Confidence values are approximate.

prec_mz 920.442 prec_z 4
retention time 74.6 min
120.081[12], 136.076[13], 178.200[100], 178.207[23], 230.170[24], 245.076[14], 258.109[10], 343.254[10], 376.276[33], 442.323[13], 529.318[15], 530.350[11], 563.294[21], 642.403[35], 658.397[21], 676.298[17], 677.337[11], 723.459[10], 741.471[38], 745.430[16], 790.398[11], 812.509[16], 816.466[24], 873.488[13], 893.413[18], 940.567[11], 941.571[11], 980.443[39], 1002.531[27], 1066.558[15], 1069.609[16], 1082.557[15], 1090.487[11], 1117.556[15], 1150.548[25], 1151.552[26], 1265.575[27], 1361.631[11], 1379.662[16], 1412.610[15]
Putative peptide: (+229.16)-LVSESAGEDEDSASNGPAEILLDGLSSENPYGAR (fairly confident)
Modifications: a TMT 6/10/11-plex tag on the N-terminus
Chemical formula: C151[13C]4H245N40[15N]O62
Bonds covered: 15 of 33
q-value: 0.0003
From protein: Tetratricopeptide repeat protein 4 (Ttc4, Q8R3H9)
Taxon: Mus musculus
Precursor neutral mass: 3677.739 Da
Identified fragments: 563.294 -> y(5), 677.337 -> y(6), 893.413 -> y(8), 980.443 -> y(9), 1150.548 -> y(11), 1265.575 -> y(12), 343.254 -> b(1), 442.323 -> b(2), 658.397 -> b(4), 745.430 -> b(5), 816.466 -> b(6), 873.488 -> b(7), 1002.531 -> b(8), 1117.556 -> b(9), 1361.631 -> b(11), 258.109 -> int. AGE, 136.076 -> Imm-Y, 230.170 -> whole tag, 1151.552 -> y(11) iso1

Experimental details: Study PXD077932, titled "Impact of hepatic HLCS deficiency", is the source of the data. Organism: Mus musculus. Peptides were generated by digestion with trypsin. Spectra from Orbitrap Fusion Lumos, fragmentation method HCD.